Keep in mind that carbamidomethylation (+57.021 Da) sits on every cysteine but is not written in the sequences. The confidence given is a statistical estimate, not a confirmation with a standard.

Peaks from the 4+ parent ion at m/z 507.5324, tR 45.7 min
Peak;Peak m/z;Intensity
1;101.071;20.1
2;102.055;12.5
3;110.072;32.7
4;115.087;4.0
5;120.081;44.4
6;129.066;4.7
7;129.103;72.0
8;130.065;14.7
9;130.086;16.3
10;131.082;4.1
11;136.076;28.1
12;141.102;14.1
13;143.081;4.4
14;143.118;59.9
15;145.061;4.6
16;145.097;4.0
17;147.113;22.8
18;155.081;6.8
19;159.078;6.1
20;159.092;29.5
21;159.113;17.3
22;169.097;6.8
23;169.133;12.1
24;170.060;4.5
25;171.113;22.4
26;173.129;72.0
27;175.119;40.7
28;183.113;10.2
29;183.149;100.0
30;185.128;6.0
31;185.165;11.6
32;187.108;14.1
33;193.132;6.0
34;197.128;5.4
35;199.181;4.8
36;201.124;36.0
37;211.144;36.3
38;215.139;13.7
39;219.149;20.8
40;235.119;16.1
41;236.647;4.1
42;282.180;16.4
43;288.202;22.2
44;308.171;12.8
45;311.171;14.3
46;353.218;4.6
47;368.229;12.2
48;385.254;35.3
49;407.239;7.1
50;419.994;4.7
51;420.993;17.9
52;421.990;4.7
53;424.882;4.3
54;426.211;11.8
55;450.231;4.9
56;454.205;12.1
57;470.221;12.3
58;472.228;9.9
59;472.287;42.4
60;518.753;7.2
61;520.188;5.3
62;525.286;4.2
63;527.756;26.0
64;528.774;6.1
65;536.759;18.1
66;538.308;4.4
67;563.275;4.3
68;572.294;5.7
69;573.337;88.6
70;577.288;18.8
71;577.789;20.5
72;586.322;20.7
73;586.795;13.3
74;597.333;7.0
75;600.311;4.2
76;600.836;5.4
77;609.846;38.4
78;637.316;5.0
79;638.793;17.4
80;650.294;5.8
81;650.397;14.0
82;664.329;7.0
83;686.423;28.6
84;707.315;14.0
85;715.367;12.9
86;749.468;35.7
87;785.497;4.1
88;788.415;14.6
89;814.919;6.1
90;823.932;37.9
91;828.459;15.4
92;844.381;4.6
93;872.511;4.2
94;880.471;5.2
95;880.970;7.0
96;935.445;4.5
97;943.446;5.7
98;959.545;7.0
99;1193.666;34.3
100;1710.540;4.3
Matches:
  VAPIAASSHPHSSVITSPLR - very high
Modified residues: none
Mass error: +2.2 ppm
Intensity explained: 32%
Backbone bonds with an ion: 14 of 19
Source protein: B-cell lymphoma/leukemia 11B (BCL11B, Q9C0K0)
Taxon: Homo sapiens
Precursor neutral mass: 2026.100 Da
Stretches of unproven order: V1-A2, A6-H9, P10-H11
Labelled peaks: y1 175.119; y2 288.202; y3 385.254; y3++ 193.132; y4 472.287; y4++ 236.647; y5 573.337; y6 686.423; y7 785.497; y8 872.511; y9 959.545; y11 1193.666; y11++ 597.333; y15++ 788.415; y16++ 823.932; y17++ 880.471; b2 171.113; y3-NH3 368.229; y16-H2O++ 814.919; a2 143.118; int API 282.180; int APIA 353.218; immonium H 110.072; y17++ isotope 880.970

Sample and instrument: The origin of the sample is Homo sapiens. Ion dissociation was performed by HCD.